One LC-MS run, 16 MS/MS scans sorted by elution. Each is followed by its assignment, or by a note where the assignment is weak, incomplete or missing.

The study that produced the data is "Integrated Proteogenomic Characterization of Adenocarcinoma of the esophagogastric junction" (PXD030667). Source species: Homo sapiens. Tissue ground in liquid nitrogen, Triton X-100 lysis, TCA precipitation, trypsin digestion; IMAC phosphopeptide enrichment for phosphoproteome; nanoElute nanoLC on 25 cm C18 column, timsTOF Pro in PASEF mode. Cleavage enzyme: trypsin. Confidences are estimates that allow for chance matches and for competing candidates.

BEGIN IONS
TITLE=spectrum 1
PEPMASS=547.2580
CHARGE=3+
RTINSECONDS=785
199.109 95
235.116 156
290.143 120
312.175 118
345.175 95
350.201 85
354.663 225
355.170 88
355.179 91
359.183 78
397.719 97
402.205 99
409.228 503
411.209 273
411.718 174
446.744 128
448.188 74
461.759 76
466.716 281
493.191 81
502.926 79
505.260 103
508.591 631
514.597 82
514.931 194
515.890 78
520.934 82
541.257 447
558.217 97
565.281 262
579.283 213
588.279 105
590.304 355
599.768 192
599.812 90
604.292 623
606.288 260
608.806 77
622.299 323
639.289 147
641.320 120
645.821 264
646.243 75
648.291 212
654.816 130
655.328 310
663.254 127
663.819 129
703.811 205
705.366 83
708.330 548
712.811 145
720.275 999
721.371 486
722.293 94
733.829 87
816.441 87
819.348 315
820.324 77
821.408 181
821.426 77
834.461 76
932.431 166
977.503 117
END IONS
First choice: SKEPHELVGSS[Phospho]PHR, probability 95%; else SKEPHELVGS[Phospho]SPHR, probability 5%
The site of the modification is ambiguous.
Intensity explained: 60%; Bonds covered: 10 of 13
Peak annotations (first sequence):
y2	312.175
y3	409.228
y5	663.254
y6	720.275
y7	819.348
y8	932.431
y8²⁺	466.716
y10²⁺	599.768
y11²⁺	648.291
y12²⁺	712.811
b3	345.175
b5	579.283
b5²⁺	290.143
b6	708.330
b6²⁺	354.663
b7	821.408
b7²⁺	411.209
b9	977.503
y4-H2O	558.217
y5-H3PO4	565.281
y6-H3PO4	622.299
y7-H3PO4	721.371
y8-H3PO4	834.461
y11-H2O²⁺	639.289
y12-H3PO4²⁺	663.819
y12-H2O²⁺	703.811
b2-NH3	199.109
b7-H2O²⁺	402.205
precursor-H3PO4³⁺	514.597
precursor-H2O³⁺	541.257
int. PH	235.116

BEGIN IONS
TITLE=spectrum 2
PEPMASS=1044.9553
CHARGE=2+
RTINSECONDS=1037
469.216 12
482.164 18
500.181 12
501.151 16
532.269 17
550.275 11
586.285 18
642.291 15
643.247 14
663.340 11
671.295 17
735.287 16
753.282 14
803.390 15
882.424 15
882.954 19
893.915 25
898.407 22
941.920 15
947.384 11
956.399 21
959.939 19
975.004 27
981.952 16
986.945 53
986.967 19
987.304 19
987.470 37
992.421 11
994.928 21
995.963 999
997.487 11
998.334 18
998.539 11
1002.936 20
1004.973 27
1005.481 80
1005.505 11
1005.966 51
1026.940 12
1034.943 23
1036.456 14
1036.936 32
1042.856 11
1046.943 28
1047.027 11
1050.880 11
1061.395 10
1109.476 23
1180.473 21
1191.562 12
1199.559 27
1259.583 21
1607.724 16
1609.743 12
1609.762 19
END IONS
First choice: TGS[Phospho]RPSSHGGGGPAAAEEEVR, probability 70%; else T[Phospho]GSRPSSHGGGGPAAAEEEVR, probability 15%; else something else, probability 15%
The site of the modification is ambiguous.
Peak annotations (first sequence):
y4	532.269
y7	803.390
y13	1199.559
y17	1607.724
y18²⁺	882.424
b4	482.164
b7	753.282
b9	947.384
b11	1061.395
b7-H2O	735.287
b15-H3PO4	1259.583
precursor-H3PO4²⁺	995.963
precursor-NH3²⁺	1036.456

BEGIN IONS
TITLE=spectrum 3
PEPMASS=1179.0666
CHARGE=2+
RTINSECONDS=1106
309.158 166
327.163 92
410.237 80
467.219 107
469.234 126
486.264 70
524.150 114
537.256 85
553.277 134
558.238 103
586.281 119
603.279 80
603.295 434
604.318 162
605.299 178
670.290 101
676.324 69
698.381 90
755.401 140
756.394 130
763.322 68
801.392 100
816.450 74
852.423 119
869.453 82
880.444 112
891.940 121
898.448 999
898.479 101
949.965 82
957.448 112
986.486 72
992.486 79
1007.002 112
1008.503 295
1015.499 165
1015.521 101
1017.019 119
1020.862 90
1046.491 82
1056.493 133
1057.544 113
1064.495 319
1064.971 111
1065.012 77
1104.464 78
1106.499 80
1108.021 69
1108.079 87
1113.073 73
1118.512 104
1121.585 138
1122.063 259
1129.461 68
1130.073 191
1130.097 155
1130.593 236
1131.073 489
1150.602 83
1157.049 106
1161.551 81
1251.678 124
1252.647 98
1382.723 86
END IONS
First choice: TKPTQAAGPSS[Phospho]PQKPPTPEETK, probability 65%; else TKPTQAAGPS[Phospho]SPQKPPTPEETK, probability 25%
The site of the modification is ambiguous.
Peak annotations (first sequence):
y5	603.295
y7	801.392
y8	898.448
y20²⁺	1064.495
b7	698.381
b8	755.401
y8-H2O	880.444
y17-H3PO4²⁺	852.423
b4-H2O	410.237
b11-H3PO4	1008.503
b20-H2O²⁺	1046.491
precursor-H3PO4²⁺	1130.073
int. PTQ	327.163

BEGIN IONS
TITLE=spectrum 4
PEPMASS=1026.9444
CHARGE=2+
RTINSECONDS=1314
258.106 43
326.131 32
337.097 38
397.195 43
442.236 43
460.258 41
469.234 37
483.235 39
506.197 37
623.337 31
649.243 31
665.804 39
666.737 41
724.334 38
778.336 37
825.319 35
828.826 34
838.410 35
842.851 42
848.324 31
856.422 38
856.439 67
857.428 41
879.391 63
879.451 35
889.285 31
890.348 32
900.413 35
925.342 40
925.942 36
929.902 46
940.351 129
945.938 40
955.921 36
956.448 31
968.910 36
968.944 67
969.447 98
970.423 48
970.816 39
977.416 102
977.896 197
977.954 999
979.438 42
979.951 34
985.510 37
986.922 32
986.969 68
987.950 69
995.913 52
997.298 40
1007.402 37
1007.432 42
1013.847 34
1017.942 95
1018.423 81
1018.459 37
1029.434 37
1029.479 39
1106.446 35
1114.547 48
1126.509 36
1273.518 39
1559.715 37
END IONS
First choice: GRNS[Phospho]ATSADEQPHIGNYR, probability 55%; else something else, probability 45%
Peak annotations:
y7	856.439
b8	825.319
b9	940.351
b4-H3PO4	397.195
b6-H2O	649.243
precursor-H3PO4²⁺	977.954
precursor-H2O²⁺	1017.942
precursor-NH3²⁺	1018.423

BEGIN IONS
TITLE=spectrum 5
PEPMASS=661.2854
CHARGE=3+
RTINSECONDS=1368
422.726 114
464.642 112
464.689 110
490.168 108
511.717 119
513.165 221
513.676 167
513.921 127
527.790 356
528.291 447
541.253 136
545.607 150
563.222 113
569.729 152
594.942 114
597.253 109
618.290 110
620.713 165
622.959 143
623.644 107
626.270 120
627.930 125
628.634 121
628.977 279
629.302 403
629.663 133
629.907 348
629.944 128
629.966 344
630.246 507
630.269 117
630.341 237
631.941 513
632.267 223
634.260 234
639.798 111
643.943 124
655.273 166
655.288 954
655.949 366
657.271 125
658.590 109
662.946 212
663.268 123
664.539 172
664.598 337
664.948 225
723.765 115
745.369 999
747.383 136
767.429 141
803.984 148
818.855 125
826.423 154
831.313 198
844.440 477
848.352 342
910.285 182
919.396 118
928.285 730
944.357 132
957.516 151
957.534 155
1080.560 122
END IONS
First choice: ESEKS[Phospho]DGDPIVDPEKEK, probability 55%; else ES[Phospho]EKSDGDPIVDPEKEK, probability 35%
The site of the modification is ambiguous.
Peak annotations (first sequence):
y5	630.341
y6	745.369
y7	844.440
y7²⁺	422.726
y8	957.516
y9²⁺	527.790
b8	928.285
b8²⁺	464.642
b10²⁺	569.729
y7-H2O	826.423
b8-H2O	910.285
precursor-H3PO4³⁺	628.634
precursor-H2O³⁺	655.288
y9²⁺+i	528.291

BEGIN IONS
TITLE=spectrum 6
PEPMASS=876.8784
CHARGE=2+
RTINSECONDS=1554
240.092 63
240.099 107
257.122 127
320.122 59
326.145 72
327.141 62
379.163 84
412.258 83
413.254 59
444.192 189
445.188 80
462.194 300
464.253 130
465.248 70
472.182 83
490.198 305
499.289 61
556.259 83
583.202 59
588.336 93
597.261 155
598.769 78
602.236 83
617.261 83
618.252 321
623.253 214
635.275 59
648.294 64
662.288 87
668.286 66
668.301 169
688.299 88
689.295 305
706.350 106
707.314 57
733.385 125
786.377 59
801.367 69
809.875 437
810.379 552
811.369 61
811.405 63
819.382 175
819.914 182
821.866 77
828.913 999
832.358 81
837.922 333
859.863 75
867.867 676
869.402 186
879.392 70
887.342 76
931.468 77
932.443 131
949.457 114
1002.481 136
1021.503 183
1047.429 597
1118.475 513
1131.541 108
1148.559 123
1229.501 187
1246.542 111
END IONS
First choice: QQSYQASEYASS[Phospho]PVK, probability 90%; else QQSYQASEYAS[Phospho]SPVK, probability 5%
The site of the modification is ambiguous.
Intensity explained: 41%; Bonds covered: 6 of 14
Peak annotations (first sequence):
y5	597.261
y6	668.301
y9	1047.429
y10	1118.475
y11	1246.542
b2	257.122
b5	635.275
y4-H3PO4	412.258
y5-H3PO4	499.289
y7-H3PO4	733.385
y9-H3PO4	949.457
y11-H3PO4	1148.559
y11-NH3	1229.501
b2-NH3	240.099
b3-H2O	326.145
b4-NH3	490.198
b5-H2O	617.261
b5-NH3	618.252
b6-H2O	688.299
b6-NH3	689.295
precursor-H2O²⁺	867.867

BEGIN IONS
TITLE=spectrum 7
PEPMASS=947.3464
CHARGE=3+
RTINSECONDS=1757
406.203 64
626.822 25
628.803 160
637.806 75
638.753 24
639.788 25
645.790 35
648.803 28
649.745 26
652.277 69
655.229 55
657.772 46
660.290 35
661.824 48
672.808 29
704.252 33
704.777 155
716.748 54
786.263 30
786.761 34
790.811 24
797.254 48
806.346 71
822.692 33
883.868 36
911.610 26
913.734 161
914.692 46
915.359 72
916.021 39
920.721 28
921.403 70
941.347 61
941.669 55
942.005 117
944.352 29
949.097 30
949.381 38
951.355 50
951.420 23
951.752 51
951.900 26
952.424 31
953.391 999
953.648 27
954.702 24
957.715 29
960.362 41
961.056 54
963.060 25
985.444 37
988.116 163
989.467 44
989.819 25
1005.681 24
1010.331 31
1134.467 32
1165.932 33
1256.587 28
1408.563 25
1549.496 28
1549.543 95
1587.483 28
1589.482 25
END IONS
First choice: QNST[Phospho]PESDYDNTPNDM[Oxidation]EPDGMGSSR, probability 25%; else QNS[Phospho]TPESDYDNTPNDM[Oxidation]EPDGMGSSR, probability 15%; else QNSTPES[Phospho]DYDNTPNDM[Oxidation]EPDGMGSSR, probability 5%; else QNSTPESDY[Phospho]DNTPNDM[Oxidation]EPDGMGSSR, probability 5%; else something else, probability 50%
The site of the modification is ambiguous.
Peak annotations (first sequence):
y4	406.203
y8	806.346
y13	1408.563
y13²⁺	704.777
y17²⁺	951.355
precursor-H3PO4³⁺	914.692
precursor-H2O³⁺	941.347
precursor-NH3³⁺	941.669
precursor-NH3³⁺+i	942.005

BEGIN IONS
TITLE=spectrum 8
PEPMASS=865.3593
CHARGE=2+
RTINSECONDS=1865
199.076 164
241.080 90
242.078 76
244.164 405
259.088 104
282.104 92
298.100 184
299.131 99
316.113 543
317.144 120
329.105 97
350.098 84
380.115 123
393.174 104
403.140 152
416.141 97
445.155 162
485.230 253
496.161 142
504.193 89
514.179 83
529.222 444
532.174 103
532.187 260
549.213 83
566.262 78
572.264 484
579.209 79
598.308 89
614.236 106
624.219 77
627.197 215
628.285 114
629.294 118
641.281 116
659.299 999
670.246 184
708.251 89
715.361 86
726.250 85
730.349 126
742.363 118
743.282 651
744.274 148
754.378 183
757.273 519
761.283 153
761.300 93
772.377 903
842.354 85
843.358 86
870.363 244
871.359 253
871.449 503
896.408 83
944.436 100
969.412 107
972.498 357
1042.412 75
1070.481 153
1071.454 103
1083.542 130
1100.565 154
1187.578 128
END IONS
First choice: [Acetyl]-SEGESQTVLSSGS[Phospho]DPK, probability 95%; else [Acetyl]-SEGESQTVLSS[Phospho]GSDPK, probability 5%
The site of the modification is ambiguous.
Intensity explained: 67%; Bonds covered: 10 of 15
Peak annotations (first sequence):
y2	244.164
y6	670.246
y7	757.273
y8	870.363
y9	969.412
y10	1070.481
b2	259.088
b3	316.113
b4	445.155
b5	532.187
b7	761.300
y5-H3PO4	485.230
y6-H3PO4	572.264
y7-H3PO4	659.299
y8-H3PO4	772.377
y9-H3PO4	871.449
y10-H3PO4	972.498
y11-H3PO4	1100.565
y12-H3PO4	1187.578
b2-H2O	241.080
b3-H2O	298.100
b5-H2O	514.179
b7-H2O	743.282
b7-NH3	744.274
b8-H2O	842.354
a5	504.193
int. SQT	317.144
b8-H2O+i	843.358
y8+i	871.359

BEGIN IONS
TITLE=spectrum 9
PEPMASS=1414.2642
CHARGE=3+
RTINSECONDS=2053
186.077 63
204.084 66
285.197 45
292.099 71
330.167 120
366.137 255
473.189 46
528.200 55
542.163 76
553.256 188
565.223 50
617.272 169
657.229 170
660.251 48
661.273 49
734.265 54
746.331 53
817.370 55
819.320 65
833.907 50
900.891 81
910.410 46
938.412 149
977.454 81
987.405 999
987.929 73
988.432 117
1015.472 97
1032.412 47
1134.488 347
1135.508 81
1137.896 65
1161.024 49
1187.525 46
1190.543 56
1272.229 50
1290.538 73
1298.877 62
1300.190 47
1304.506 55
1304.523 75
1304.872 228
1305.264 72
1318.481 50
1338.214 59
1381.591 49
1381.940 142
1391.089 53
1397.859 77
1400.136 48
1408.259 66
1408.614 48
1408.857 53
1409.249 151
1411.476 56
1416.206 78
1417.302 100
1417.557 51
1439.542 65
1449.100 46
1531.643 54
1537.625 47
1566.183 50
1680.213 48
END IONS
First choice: TEVPGS[Phospho]PAGTEGNC[Carbamidomethyl]QEATGPSTVDTQNEPLDM[Oxidation]KEPDEEK, probability 40%; else TEVPGSPAGTEGNC[Carbamidomethyl]QEATGPSTVDT[Phospho]QNEPLDM[Oxidation]KEPDEEK, probability 5%; else something else, probability 55%
The site of the modification is ambiguous.
Peak annotations (first sequence):
y5	617.272
y6	746.331
b3	330.167
b8	819.320
y15-H2O²⁺	900.891
b6-H3PO4	553.256
precursor-H3PO4³⁺	1381.591
precursor-H2O³⁺	1408.259

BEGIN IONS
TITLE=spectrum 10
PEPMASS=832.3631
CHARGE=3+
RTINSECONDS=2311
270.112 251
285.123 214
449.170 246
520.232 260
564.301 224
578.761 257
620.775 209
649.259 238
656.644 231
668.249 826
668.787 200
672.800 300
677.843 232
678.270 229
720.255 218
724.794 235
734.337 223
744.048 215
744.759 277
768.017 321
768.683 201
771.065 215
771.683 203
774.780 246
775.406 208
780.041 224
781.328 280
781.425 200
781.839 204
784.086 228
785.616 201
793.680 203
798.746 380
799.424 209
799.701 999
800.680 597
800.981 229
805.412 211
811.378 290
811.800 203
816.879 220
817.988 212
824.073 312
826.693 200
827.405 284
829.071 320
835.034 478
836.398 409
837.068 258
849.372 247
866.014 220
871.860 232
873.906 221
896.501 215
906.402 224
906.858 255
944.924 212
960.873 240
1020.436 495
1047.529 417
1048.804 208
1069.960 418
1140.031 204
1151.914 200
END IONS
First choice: S[Phospho]RSIEDDEEGHLIC[Carbamidomethyl]QSGDVLR, probability 50%; else SRS[Phospho]IEDDEEGHLIC[Carbamidomethyl]QSGDVLR, probability 5%; else something else, probability 45%
The site of the modification is ambiguous.
Peak annotations (first sequence):
y9	1047.529
y12²⁺	677.843
b11²⁺	668.249
b12²⁺	724.794
b13²⁺	781.328
precursor-H3PO4³⁺	799.701
precursor-NH3³⁺	826.693

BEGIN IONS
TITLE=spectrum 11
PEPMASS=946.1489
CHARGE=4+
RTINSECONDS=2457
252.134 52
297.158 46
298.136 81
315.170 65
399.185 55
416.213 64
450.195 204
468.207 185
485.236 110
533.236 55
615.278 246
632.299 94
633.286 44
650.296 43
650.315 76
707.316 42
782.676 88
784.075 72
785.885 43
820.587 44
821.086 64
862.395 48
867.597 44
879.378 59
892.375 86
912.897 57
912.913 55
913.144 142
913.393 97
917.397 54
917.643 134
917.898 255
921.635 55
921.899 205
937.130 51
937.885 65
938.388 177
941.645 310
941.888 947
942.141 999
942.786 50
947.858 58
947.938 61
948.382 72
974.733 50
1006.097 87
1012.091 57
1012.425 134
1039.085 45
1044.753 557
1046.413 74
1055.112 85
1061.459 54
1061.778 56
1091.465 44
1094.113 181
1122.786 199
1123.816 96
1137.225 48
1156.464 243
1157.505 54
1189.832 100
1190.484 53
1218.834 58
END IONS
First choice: QSVTSFPDADAFHHQVHDDDLLS[Phospho]SSEEEC[Carbamidomethyl]KDR, probability 20%; else QSVTSFPDADAFHHQVHDDDLLSSS[Phospho]EEEC[Carbamidomethyl]KDR, probability 20%; else QSVTSFPDADAFHHQVHDDDLLSS[Phospho]SEEEC[Carbamidomethyl]KDR, probability 20%; else something else, probability 40%
The site of the modification is ambiguous.
Peak annotations (first sequence):
y5	707.316
y25³⁺	1012.425
y26³⁺	1044.753
y28³⁺	1122.786
y29³⁺	1156.464
y30⁴⁺	892.375
b3	315.170
b4	416.213
b6	650.315
b8	862.395
y7-NH3	948.382
b3-H2O	297.158
b3-NH3	298.136
b4-NH3	399.185
b5-H2O	485.236
b6-H2O	632.299
b6-NH3	633.286
precursor-H2O⁴⁺	941.645
precursor-NH3⁴⁺	941.888
precursor-NH3⁴⁺+i	942.141

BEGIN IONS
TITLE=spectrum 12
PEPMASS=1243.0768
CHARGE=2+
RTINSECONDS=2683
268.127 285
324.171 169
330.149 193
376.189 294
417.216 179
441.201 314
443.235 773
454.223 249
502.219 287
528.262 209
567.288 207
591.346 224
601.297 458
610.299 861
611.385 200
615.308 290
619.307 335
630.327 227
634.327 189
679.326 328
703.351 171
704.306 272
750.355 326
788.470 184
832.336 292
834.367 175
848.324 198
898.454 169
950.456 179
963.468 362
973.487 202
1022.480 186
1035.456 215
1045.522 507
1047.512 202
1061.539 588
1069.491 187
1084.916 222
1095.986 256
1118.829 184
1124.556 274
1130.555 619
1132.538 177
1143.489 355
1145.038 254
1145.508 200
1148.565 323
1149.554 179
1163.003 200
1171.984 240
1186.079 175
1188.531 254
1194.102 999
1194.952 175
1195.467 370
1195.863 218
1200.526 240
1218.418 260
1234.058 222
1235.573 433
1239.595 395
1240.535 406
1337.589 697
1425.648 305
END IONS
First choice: IPMTPTSSFVSPPPPTAS[Phospho]PHSNR, probability 90%
Intensity explained: 45%; Bonds covered: 8 of 22
Peak annotations:
y3	376.189
y5	610.299
y7	848.324
y10	1143.489
y11	1240.535
y12	1337.589
b4	443.235
b10	1061.539
b11	1148.565
y6-H3PO4	679.326
y7-H3PO4	750.355
y10-H3PO4	1045.522
y12-H3PO4	1239.595
y13-NH3²⁺	704.306
b3-H2O	324.171
b11-H2O	1130.555
precursor-H3PO4²⁺	1194.102
precursor-H2O²⁺	1234.058
int. PTSSFV	619.307

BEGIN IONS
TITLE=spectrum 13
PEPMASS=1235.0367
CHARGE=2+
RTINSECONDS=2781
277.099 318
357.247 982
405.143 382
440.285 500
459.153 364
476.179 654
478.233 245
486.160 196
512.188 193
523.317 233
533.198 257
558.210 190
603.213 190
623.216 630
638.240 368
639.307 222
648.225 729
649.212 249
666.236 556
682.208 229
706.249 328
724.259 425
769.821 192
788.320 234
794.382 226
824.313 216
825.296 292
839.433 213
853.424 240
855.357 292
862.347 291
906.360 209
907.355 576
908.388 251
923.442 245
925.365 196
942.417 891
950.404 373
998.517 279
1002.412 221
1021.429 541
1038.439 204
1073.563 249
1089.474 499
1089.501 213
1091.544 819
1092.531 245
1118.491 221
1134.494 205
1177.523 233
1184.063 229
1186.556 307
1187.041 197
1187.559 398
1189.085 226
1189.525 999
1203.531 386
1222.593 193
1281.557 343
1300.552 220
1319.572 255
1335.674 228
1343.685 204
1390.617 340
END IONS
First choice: SEGDNYSATLLEPAASSLS[Phospho]PDHK, probability 85%; else SEGDNYSATLLEPAASS[Phospho]LSPDHK, probability 5%
The site of the modification is ambiguous.
Intensity explained: 33%; Bonds covered: 7 of 22
Peak annotations (first sequence):
y8	950.404
y9	1021.429
y11	1189.525
b6	666.236
b8	824.313
b9	925.365
b10	1038.439
y4-H2O	478.233
y9-H3PO4	923.442
y11-H3PO4	1091.544
y12-H2O	1300.552
y20-H2O²⁺	1089.501
y21-NH3²⁺	1118.491
b6-H2O	648.225
b6-NH3	649.212
b9-H2O	907.355
b11-NH3	1134.494
a6	638.240

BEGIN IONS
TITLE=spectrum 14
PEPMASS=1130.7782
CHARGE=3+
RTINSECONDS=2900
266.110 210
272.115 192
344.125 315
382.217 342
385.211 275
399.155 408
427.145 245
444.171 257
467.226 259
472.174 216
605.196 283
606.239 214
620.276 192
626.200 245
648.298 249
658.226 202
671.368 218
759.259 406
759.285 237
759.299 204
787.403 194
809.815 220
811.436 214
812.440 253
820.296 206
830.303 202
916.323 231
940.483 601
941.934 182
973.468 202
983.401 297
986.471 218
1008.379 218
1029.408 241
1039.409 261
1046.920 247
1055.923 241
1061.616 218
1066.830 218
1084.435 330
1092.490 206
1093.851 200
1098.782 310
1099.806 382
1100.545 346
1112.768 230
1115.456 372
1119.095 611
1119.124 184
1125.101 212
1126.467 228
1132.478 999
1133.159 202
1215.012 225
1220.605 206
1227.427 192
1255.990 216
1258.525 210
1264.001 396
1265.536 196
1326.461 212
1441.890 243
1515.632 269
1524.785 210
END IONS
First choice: DGSTEDTASSLC[Carbamidomethyl]GEEDT[Phospho]EDEELEAAASHLNK, probability 30%; else DGSTEDTASS[Phospho]LC[Carbamidomethyl]GEEDTEDEELEAAASHLNK, probability 25%; else something else, probability 45%
The site of the modification is ambiguous.
Peak annotations (first sequence):
y8	811.436
y9	940.483
y22²⁺	1264.001
y27²⁺	1515.632
b6	605.196
y17-H3PO4²⁺	941.934
y18-NH3²⁺	1046.920
y22-H3PO4²⁺	1215.012
y23-H3PO4²⁺	1258.525
b5-H2O	472.174
b8-H2O	759.285
precursor-NH3³⁺	1125.101

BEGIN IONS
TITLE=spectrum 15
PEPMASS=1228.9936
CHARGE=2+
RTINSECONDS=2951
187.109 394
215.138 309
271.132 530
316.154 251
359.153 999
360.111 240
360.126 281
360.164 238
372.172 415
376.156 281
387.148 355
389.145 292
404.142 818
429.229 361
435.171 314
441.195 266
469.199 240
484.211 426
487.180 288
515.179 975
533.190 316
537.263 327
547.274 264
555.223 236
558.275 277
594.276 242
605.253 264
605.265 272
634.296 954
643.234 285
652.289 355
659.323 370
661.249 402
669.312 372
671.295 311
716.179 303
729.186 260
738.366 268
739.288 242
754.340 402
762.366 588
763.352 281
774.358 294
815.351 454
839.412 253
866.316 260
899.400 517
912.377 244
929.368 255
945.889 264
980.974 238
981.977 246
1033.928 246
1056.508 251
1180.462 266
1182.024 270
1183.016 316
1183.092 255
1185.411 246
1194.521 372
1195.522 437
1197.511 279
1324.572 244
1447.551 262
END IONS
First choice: SVELEESS[Phospho]TDEDFFQSSTDPK, probability 50%; else SVELEESST[Phospho]DEDFFQSSTDPK, probability 30%; else SVELEES[Phospho]STDEDFFQSSTDPK, probability 5%
The site of the modification is ambiguous.
Peak annotations (first sequence):
y5	547.274
y6	634.296
y7	762.366
y9	1056.508
b2	187.109
b3	316.154
b4	429.229
b5	558.275
b7	774.358
b6-H2O	669.312

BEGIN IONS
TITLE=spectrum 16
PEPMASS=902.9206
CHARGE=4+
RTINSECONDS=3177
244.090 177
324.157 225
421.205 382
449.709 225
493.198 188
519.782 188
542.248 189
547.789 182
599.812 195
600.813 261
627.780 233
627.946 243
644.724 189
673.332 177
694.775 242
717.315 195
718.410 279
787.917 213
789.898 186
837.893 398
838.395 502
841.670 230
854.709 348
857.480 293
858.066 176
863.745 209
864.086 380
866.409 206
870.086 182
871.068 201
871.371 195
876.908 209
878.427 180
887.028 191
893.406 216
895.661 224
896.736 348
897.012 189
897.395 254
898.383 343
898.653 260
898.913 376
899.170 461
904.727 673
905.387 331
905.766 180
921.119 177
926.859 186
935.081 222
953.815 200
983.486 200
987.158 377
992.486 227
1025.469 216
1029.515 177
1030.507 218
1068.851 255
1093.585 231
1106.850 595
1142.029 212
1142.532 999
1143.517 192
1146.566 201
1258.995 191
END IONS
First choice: YQDEDTPPQEHIS[Phospho]PQITNEVIGPELVHVSEK, probability 30%; else YQDEDT[Phospho]PPQEHISPQITNEVIGPELVHVSEK, probability 20%; else something else, probability 50%
The site of the modification is ambiguous.
Peak annotations (first sequence):
y10²⁺	547.789
precursor-H3PO4⁴⁺	878.427
precursor-NH3⁴⁺	898.653